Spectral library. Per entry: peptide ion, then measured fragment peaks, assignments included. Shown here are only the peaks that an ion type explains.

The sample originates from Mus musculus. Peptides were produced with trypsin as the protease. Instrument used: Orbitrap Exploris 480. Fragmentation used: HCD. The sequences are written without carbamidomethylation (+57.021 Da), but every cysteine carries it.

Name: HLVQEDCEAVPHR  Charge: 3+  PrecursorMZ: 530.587
110.07 86 imm H
133.04 26 imm C(cam)
158.09 17 y1-NH3
175.12 100 y1
205.12 17 y3++
223.16 22 a2
251.15 32 b2
312.18 12 y2
332.21 13 b3-H2O
350.22 21 b3
392.21 18 y3-NH3
409.23 96 y3
478.28 20 b4
508.30 21 y4
579.33 36 y5
607.32 12 b5
708.39 15 y6
722.34 24 b6
Confidence: 99%

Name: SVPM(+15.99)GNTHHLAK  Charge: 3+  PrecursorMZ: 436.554
110.07 27 imm H
129.10 41 y1-H2O
130.09 9 y1-NH3
147.11 11 y1
159.11 100 a2
187.11 17 b2
218.15 5 y2
223.15 2 int HL-CO
245.10 3 int PM(+15.99)
251.15 3 int HL
331.23 2 y3
374.52 5 y10+++
439.23 2 y8++
468.30 3 y4
529.28 6 y10-CH4SO++
561.28 6 y10++
654.26 5 int PM(+15.99)GNTH
877.46 5 y8
Confidence: 99%

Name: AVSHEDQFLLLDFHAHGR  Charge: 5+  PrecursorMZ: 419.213
110.07 27 imm H
120.08 100 imm F
143.12 13 a2
158.09 10 y1-NH3
175.12 42 y1
232.14 5 y2
289.15 17 y5++
362.68 17 y6++
369.20 14 y3
400.16 6 int DFH
440.24 29 y4
476.74 19 y8++
533.28 10 y9++
577.29 12 y5
639.28 8 b6
724.36 8 y6
767.33 17 b7
839.39 7 y7
914.39 10 b8
Confidence: 99%